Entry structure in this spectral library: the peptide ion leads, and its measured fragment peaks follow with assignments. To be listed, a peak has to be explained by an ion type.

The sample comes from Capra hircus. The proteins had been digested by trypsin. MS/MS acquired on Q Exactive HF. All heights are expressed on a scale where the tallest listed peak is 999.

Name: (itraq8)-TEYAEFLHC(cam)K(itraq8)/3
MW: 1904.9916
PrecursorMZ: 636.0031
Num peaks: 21
102.055 130 immonium E
110.071 999 immonium H
136.076 225 immonium Y
201.088 44 int(AE)
223.155 24 int(LH-CO)
251.152 31 int(LH)
305.209 90 intact tag
374.706 167 y3(2+)
406.258 64 b1
451.315 208 y1
535.301 260 b2
611.347 284 y2
670.367 57 a3
698.365 216 b3
748.403 150 y3
769.399 240 b4
870.445 64 a5
898.444 368 b5
1017.509 75 a6
1045.506 149 b6
1158.603 47 b7
Confidence in the match: secure, 99%

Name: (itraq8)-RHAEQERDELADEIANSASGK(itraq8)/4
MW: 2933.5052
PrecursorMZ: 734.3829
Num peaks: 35
102.055 119 immonium E
110.072 86 immonium H
131.082 46 int(SA-CO)
159.078 47 int(SA)
184.072 58 int(NS-H2O)
186.088 60 int(AN)
202.083 65 int(NS)
305.212 81 intact tag
451.315 179 y1
461.309 44 b1
485.915 52 b9(3+)
508.338 258 y2
547.285 46 b11(3+)
585.628 488 b12(3+)
595.368 406 y3
606.333 66 b7(2+)
619.302 111 y20(4+)
628.643 455 b13(3+)
655.331 54 b8-NH3(2+)
655.837 58 b8-NH3(2+) iso1
663.844 166 b8(2+)
666.418 124 y4
719.853 83 b9-NH3(2+)
728.367 65 b9(2+)
753.445 85 y5
784.910 66 b10(2+)
820.425 86 b11(2+)
867.480 69 y6
869.428 171 b12-NH3(2+)
877.941 999 b12(2+)
933.460 57 b13-H2O(2+)
933.951 143 b13-NH3(2+)
942.461 705 b13(2+)
999.010 121 b14(2+)
1034.521 96 b15(2+)
Confidence in the match: secure, 99%

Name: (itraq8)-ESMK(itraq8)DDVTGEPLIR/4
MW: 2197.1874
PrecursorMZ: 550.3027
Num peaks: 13
102.055 365 immonium E
104.053 239 immonium M
175.119 623 y1
249.673 148 y4(2+)
271.175 196 y2-NH3
305.209 514 intact tag
342.702 467 y6(2+)
434.252 999 b1
498.339 657 y4
521.289 235 b2
657.838 590 b6(2+)
684.402 541 y6
785.455 368 y7
Confidence in the match: secure, 99%

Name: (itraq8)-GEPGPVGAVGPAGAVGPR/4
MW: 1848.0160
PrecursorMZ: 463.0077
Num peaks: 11
175.119 127 y1
305.208 160 intact tag
362.229 999 b1
362.708 104 y8(2+)
499.291 123 y5
556.311 638 y6
627.348 442 y7
724.399 103 y8
781.433 215 y9
898.482 57 b7
969.528 57 b8
Confidence in the match: secure, 99%